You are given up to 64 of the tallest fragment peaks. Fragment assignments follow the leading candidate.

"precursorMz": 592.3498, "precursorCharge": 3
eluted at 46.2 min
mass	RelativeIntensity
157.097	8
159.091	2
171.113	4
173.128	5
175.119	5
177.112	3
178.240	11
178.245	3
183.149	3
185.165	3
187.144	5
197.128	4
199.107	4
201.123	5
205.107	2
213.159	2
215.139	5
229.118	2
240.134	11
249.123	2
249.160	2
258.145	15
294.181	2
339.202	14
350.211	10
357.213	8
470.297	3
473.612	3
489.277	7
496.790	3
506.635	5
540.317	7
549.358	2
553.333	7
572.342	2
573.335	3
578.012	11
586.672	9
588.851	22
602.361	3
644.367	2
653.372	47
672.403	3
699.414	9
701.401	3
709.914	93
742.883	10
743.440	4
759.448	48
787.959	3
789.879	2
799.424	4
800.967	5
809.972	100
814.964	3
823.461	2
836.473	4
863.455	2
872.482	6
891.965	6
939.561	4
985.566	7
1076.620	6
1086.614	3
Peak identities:
175.12,y1 +R
489.28,y4 +QVS
602.36,y5 +I
699.41,y6 +P
350.21,y6++
836.47,y7 +H
496.79,y8++ +R
553.33,y9++ +L
588.85,y10++ +A
653.37,y11++ +E
709.91,y12++ +L
473.61,y12+++
759.45,y13++ +V
506.64,y13+++
809.97,y14++ +T
540.32,y14+++
157.10,b1 +(carb)-I
258.15,b2 +T
357.21,b3 +V
470.30,b4 +L
939.56,b8
1076.62,b9 +H
800.97,b14++
644.37,y11-H2O++
701.40,y12-NH3++
240.13,b2-H2O
339.20,b3-H2O
586.67,p-NH3+++
173.13,internal-TV-CO
185.17,internal-VL-CO
201.12,internal-TV
213.16,internal-VL
Suggested sequence: (carb)-ITVLEALRHPIQVSR
How sure: strong, 85%
Alternatives: none of these (very weak, 15%)
PTMs: carbamylation on the N-terminus; Mass error: +3.5 ppm; Share of listed intensity explained: 79%; Bond coverage: 12 of 14; Precursor neutral mass: 1774.028 Da

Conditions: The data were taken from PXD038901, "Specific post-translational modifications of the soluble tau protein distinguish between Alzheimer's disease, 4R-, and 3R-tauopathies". This sample is of Homo sapiens origin. Sample conditions: material: post mortem brain cortex. Protein digestion was performed with trypsin. Instrument = Orbitrap Fusion Lumos; fragmentation = HCD.